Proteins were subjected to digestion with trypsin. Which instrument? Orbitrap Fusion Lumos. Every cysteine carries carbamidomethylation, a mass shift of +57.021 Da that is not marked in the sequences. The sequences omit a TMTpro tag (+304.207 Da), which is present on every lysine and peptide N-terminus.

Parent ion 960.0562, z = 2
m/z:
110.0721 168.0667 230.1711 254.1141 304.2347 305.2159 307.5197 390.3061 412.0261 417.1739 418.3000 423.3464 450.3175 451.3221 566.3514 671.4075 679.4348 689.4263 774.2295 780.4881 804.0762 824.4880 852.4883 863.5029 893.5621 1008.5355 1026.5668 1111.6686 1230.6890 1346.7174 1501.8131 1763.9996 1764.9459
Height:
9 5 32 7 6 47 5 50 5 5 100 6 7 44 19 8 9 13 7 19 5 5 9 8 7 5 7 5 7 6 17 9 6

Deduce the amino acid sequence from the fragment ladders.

Precursor record: m/z 960.0562 | charge 2+ | neutral mass 1918.098 Da.

Starting from water plus a proton (19.018), the y series reads from the C-terminus:
y1 451.3221: +432.3043 = K(+304.21)
y2 566.3514: +115.0293 = D
y3 679.4348: +113.0834 = L/I
y4 780.4881: +101.0533 = T
y5 893.5621: +113.0740 = L/I
y ion 1230.6890: +337.1269 = a gap, not read here
y ion 1501.8131: +271.1241 = a gap that may be D + R (this step gives no order)
Remaining mass between the last y ion and MH+: 417.29 = L/I with the terminal +304.21

Here is the b series, read from the N-terminus and starting from a proton (1.007):
b1 418.3000: +417.2927 = L/I with the terminal +304.21
b ion 689.4263: +271.1263 = a gap that may be D + R (this step gives no order)
b ion 852.4883: +163.0620 = Y
b ion 1026.5668: +174.0785 = maybe S + S

From these steps alone: L(271.1263 Da)Y(174.0785 Da)LTLDK. L stands for leucine or isoleucine, which have the same mass.

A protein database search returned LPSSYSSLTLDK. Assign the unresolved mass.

271.1263 = PSS (calculated 271.117)
174.0785 = SS (calculated 174.064)
Total: 1918.091 Da calculated, 1918.098 Da from the precursor.

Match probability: 0.99
What each peak is:
| m/z | ion |
|---|---|
| 418.3000 | b1 |
| 390.3061 | a1 |
| 305.2159 | cleaved tag |
| 451.3221 | y1 |
| 780.4881 | y4 |
| 566.3514 | y2 |
| 1501.8131 | y11 |
| 689.4263 | b4 |
| 852.4883 | b5 |
| 679.4348 | y3 |
| 671.4075 | b4-18 |
| 893.5621 | y5 |
| 1230.6890 | y8 |
| 1026.5668 | b7 |
| 1008.5355 | b7-18 |
| 824.4880 | a5 |